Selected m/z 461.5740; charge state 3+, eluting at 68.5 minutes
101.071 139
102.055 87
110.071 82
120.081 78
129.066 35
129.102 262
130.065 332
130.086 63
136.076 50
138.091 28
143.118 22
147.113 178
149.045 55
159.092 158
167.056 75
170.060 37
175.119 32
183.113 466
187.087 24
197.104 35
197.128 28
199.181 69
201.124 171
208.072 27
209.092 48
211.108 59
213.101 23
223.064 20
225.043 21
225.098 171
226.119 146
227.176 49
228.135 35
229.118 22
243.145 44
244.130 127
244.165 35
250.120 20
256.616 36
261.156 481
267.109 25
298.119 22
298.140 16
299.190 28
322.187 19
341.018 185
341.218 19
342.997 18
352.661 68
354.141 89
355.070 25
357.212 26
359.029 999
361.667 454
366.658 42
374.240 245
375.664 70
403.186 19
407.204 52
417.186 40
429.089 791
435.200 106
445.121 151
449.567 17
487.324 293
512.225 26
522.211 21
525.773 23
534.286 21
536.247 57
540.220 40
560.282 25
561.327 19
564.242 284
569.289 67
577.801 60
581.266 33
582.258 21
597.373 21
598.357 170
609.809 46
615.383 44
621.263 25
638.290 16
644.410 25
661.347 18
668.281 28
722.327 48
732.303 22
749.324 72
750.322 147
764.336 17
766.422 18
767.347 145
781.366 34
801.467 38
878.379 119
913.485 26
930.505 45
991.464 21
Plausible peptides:
1. EVSHEWQLINK [0.99]
Elemental formula: C62H95N17O19; Theoretical neutral mass: 1381.6990 Da; Precursor mass error: +0.8 ppm; Intensity explained: 41%; Cleavages seen: 9 of 10; Order not shown by the fragments: E1-V2
Interpreted peaks: 101.071 imm(Q) | 102.055 a1 | 110.071 imm(H) | 129.102 y1-H2O | 130.086 y1-NH3 | 147.113 y1 | 159.092 imm(W) | 201.124 a2 | 211.108 b2-H2O | 229.118 b2 | 243.145 y2-H2O | 244.130 y2-NH3 | 244.165 y4++ | 261.156 y2 | 298.140 b3-H2O | 341.218 internal LIN | 354.141 internal SHE | 357.212 y3-NH3 | 374.240 y3 | 375.664 b6-H2O++ | 435.200 b4-H2O | 487.324 y4 | 525.773 y8-NH3++ | 534.286 y8++ | 540.220 internal SHEW | 564.242 b5-H2O | 569.289 y9-NH3++ | 577.801 y9++ | 582.258 b5 | 598.357 y5-NH3 | 615.383 y5 | 750.322 b6-H2O | 801.467 y6 | 878.379 b7-H2O | 913.485 y7-NH3 | 930.505 y7 | 991.464 b8-H2O

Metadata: Recorded for this sample: organism: Phelipanche ramosa; material: seeds. Digest: trypsin. Instrument: Orbitrap Exploris 240 (fragmentation by HCD).